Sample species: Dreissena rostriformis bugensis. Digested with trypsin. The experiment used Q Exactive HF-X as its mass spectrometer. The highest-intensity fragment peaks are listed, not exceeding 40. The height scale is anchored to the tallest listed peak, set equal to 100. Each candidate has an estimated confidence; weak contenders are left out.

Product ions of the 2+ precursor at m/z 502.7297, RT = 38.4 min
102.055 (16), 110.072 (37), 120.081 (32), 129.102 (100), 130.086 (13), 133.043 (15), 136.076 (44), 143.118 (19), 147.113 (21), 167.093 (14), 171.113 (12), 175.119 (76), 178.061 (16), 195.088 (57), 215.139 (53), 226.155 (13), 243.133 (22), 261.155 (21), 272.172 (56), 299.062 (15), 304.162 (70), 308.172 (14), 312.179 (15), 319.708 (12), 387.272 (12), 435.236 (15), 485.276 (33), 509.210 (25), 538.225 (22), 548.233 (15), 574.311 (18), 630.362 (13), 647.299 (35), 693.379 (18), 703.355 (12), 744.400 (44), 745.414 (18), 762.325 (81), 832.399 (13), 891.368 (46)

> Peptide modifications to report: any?
No.

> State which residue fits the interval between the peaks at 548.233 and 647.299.
Measured gap 99.066 versus residue mass 99.068: a match to valine (V).

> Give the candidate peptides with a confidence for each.
IEDVEDER (prob. 0.99)

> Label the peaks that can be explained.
[(175.119, "y1"), (304.162, "y2"), (548.233, "y4"), (647.299, "y5"), (762.325, "y6"), (891.368, "y7"), (243.133, "b2"), (215.139, "a2"), (102.055, "imm. E")]